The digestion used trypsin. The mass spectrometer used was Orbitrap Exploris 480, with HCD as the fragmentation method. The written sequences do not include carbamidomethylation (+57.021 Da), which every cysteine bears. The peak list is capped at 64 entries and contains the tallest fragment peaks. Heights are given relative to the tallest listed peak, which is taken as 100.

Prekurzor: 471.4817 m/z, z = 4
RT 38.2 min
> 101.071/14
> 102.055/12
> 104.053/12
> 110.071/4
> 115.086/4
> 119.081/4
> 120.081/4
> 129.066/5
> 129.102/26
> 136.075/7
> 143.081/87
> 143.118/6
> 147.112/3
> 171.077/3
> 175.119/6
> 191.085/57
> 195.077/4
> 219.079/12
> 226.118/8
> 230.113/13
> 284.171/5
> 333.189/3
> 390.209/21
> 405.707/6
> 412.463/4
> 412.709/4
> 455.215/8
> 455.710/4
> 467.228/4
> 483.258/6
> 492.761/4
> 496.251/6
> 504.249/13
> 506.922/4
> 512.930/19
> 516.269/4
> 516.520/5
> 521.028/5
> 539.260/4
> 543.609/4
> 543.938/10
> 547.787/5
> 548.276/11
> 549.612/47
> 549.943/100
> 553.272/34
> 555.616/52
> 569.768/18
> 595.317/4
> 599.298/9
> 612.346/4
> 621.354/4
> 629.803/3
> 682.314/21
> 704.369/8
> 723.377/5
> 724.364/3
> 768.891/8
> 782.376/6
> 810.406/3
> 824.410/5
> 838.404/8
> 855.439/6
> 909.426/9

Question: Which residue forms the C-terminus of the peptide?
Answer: The residue is arginine (R).

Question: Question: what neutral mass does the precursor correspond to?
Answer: (m/z − 1.00728) × 4 = 1881.898 Da.

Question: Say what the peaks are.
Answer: y1 +R (175.119) | y3 +TG (333.189) | y4 +G (390.209) | y5 +Y (553.272) | y6 +E (682.314) | y7 +K (810.406) | y7²⁺ (405.707) | y12²⁺ (704.369) | y13²⁺ +E (768.891) | y13³⁺ (512.930) | y14³⁺ +Q (555.616) | y15³⁺ +M (599.298) | b2 +SM (219.079) | y14-NH3²⁺ (824.410) | a2 (191.085) | parent-NH3⁴⁺ (467.228) | imm. Q (101.071) | imm. E (102.055) | imm. M (104.053) | imm. Y (136.075)

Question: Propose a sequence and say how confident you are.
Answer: SMQEVRVQDKEYGTGR (near certain, 99%)

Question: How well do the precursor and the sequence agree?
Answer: The calculated m/z is 471.4824, so the error is -1.4 ppm.

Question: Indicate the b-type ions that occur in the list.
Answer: b2.

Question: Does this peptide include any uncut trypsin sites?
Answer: 2, C-terminal to R6 and K10.